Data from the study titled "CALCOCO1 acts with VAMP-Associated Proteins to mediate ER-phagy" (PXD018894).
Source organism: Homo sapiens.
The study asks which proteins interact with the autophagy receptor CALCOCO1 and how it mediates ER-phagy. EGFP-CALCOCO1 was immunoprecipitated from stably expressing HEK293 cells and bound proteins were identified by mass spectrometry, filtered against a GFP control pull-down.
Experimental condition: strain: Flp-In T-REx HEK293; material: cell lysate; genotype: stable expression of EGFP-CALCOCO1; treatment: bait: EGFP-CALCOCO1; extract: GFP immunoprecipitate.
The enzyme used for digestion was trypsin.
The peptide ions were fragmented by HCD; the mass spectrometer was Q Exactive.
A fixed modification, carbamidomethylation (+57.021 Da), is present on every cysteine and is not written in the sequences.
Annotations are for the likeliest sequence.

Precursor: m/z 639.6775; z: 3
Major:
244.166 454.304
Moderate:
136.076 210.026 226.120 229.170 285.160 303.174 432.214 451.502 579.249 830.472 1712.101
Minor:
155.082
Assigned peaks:
y2: 244.166
y4: 454.304
y7: 830.472
b2: 303.174
b3: 432.214
b4: 579.249
b2-H2O: 285.160
int(GP): 155.082
int(GPA): 226.120
imm Y: 136.076
Best hit: (+42.01)-LFEM(+15.99)VLGPAAYNVPLPK
Reliability: 40%
Observed mass: 1916.011 Da